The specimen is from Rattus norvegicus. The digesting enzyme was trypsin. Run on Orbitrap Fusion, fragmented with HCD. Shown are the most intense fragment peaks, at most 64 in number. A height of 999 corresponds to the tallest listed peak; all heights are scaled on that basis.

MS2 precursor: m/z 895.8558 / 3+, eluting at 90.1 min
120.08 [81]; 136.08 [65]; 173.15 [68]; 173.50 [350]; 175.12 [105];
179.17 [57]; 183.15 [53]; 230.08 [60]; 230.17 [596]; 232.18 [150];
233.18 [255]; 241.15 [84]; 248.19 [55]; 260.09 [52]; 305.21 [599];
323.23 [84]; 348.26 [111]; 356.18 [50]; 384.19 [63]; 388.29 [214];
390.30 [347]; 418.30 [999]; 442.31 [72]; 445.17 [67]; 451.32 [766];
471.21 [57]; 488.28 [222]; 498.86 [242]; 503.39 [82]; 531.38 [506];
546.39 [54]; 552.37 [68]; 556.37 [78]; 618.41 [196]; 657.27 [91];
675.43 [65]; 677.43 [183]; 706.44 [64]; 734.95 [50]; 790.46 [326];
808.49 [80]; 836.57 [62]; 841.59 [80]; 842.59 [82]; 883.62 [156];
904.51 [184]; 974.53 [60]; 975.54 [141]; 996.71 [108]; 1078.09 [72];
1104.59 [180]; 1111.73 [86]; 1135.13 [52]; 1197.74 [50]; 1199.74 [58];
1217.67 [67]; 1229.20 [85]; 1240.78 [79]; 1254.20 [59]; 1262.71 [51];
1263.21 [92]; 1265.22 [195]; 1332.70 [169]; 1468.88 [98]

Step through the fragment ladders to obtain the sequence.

Neutral precursor mass: 2684.546 Da, from m/z 895.8558 at charge 3+.

y ions in order from the C-terminus, measured from water plus a proton (19.018):
y1 451.32: +432.30 = K(+304.21)
y2 883.62: +432.30 = K(+304.21)
y3 996.71: +113.09 = L/I
y4 1111.73: +115.02 = D
y5 1240.78: +129.05 = E
y7 1468.88: +228.10 = a gap consistent with D + L/I, or E + V, or M + P, or N + N
End of the y ladder to MH+: 1216.67 = an unassigned stretch

The b-ion series, read from the N-terminus, with a start of 1.007 (one proton):
b1 418.30: +417.29 = L/I with the terminal +304.21
b2 531.38: +113.08 = L/I
b3 618.41: +87.03 = S
b4 675.43: +57.02 = G
b5 790.46: +115.03 = D
b6 904.51: +114.05 = N
b7 975.54: +71.03 = A
b8 1104.59: +129.05 = E
b9 1217.67: +113.08 = L/I
b10 1332.70: +115.03 = D

Across the two ladders, b 1332.70 to the complement of y 1240.78: 113.08 = L/I

The matched sequence, (tmtpro)-LISGDNAEIDLEDLK(tmtpro)K(tmtpro), has a theoretical mass of 2684.542 Da. The mass differences alone cannot distinguish L from I.

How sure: confident, 99%
Fragment ions: 451.32 y1, 883.62 y2, 442.31 y2²⁺, 996.71 y3, 498.86 y3²⁺, 1111.73 y4, 556.37 y4²⁺, 1240.78 y5, 677.43 y6²⁺, 1468.88 y7, 734.95 y7²⁺, 1078.09 y14²⁺, 418.30 b1, 531.38 b2, 618.41 b3, 675.43 b4, 790.46 b5, 904.51 b6, 975.54 b7, 1104.59 b8, 1217.67 b9, 1332.70 b10, 390.30 a1, 503.39 a2, 230.08 internal DN, 260.09 internal SGD, 546.39 internal LK(tmtpro), 305.21 intact tag